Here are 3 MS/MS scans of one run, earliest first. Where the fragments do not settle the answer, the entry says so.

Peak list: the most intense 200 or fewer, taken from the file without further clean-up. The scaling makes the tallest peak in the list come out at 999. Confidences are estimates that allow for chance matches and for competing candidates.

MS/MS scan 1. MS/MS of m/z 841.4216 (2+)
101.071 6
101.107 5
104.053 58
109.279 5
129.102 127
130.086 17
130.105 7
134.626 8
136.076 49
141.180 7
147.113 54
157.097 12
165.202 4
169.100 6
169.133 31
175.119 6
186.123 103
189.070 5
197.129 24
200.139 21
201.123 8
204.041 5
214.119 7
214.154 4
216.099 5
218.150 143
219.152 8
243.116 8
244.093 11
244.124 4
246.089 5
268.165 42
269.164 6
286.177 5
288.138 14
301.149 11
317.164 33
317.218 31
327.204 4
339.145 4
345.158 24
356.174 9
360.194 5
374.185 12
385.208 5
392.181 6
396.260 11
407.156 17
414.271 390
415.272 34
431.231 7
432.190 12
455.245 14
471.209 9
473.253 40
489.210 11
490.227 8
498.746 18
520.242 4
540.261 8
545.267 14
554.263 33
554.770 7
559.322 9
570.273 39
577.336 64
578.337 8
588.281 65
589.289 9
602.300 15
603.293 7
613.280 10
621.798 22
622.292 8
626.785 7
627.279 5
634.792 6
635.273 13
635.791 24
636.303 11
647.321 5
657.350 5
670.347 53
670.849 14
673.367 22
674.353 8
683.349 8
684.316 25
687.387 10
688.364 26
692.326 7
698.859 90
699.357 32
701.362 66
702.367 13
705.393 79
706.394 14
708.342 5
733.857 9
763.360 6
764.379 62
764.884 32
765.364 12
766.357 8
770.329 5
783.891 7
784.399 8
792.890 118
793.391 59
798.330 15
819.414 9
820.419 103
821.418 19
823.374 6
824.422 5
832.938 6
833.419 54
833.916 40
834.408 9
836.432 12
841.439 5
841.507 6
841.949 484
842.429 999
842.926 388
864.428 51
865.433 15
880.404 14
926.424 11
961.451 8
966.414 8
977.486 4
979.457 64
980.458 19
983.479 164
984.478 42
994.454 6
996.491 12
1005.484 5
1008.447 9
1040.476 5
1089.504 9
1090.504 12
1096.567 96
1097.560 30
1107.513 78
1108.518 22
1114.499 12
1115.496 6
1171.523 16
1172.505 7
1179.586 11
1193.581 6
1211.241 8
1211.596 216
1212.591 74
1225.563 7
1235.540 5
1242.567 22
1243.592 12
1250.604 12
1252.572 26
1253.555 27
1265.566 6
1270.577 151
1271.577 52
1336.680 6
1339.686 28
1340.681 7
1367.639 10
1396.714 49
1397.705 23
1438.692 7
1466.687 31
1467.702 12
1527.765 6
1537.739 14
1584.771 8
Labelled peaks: none
Proposed peptides: unassigned

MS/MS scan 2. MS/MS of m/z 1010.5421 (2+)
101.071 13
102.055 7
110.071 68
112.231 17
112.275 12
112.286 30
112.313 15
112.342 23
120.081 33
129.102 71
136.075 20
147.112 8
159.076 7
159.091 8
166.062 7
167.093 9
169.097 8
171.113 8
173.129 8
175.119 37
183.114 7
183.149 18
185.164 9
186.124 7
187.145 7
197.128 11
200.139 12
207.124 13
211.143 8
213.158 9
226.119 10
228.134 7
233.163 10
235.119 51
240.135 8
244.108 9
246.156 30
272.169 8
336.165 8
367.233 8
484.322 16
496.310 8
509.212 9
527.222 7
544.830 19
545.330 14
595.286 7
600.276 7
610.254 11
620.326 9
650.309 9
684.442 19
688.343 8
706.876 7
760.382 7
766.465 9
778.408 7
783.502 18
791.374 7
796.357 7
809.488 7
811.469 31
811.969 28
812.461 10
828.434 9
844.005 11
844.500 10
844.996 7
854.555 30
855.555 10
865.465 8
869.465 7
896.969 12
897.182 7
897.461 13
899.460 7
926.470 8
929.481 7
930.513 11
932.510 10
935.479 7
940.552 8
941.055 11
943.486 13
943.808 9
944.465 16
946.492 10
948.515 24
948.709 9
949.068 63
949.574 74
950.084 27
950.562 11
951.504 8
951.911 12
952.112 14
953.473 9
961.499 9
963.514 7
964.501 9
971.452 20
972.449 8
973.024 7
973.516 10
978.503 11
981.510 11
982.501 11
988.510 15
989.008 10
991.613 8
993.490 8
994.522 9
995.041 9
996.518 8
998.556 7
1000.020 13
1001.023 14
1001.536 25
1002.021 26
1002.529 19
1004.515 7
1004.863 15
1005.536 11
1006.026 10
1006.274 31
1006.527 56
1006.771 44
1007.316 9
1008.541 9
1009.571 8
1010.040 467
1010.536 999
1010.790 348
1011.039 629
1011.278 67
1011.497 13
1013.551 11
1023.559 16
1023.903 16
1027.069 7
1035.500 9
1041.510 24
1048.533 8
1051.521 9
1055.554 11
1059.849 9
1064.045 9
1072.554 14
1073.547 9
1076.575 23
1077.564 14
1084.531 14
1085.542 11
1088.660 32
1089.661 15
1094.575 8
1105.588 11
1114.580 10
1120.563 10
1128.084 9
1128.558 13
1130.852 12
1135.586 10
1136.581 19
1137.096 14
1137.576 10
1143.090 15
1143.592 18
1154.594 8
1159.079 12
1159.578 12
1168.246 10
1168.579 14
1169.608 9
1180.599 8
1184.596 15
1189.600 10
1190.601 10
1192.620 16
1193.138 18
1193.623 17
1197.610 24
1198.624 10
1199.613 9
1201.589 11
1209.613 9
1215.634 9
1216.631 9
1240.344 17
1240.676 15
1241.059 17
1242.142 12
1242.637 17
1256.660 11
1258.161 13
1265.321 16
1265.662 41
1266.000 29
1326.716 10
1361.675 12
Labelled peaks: none
Proposed peptides: not identified

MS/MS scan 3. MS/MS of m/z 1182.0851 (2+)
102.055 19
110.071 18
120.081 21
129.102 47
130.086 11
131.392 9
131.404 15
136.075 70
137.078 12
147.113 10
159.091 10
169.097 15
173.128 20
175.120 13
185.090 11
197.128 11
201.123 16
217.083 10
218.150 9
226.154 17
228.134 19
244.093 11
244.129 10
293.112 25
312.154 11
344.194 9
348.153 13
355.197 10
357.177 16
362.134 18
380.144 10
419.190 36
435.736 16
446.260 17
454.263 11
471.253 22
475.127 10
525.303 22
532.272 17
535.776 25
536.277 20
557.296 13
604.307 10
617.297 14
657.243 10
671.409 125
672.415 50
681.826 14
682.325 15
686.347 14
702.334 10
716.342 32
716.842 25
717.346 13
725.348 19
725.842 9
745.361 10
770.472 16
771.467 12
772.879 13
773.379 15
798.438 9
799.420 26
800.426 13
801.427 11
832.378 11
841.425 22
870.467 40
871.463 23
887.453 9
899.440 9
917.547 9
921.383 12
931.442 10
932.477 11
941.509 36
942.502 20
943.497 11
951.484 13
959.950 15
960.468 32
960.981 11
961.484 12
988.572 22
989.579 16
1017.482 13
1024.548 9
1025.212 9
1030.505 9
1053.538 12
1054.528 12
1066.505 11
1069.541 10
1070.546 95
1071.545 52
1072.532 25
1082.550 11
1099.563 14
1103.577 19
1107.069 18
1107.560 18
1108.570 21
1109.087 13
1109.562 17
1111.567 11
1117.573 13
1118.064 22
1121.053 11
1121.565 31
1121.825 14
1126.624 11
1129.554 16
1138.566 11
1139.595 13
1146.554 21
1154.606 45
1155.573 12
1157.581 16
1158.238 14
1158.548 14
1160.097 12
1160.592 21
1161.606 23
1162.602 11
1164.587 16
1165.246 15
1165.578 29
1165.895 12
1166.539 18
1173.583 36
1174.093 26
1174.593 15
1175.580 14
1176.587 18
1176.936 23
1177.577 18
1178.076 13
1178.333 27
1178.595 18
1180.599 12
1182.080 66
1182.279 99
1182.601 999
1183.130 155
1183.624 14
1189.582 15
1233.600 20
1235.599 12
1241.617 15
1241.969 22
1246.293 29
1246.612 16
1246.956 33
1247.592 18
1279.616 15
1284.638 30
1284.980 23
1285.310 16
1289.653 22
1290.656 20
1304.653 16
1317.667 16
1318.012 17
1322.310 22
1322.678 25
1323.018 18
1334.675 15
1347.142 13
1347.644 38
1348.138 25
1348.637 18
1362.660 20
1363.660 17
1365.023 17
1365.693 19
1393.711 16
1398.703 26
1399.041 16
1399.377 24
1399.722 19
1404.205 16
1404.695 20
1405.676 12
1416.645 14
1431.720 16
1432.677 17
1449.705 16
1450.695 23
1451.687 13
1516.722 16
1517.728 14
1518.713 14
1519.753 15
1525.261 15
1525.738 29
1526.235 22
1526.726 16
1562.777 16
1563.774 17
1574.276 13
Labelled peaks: none
Proposed peptides: unknown

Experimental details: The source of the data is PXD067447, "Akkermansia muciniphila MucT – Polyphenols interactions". Species of origin: Akkermansia muciniphila ATCC BAA-835. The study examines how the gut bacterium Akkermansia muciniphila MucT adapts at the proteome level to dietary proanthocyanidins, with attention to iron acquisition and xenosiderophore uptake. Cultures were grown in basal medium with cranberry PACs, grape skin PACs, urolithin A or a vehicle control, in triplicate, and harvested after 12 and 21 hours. Sample conditions: strain: MucT (ATCC BAA-835); material: cells; medium: basal medium; treatment: vehicle control; time: 21 h. Enzyme: trypsin. Spectra were recorded on Orbitrap Exploris 480 using HCD fragmentation.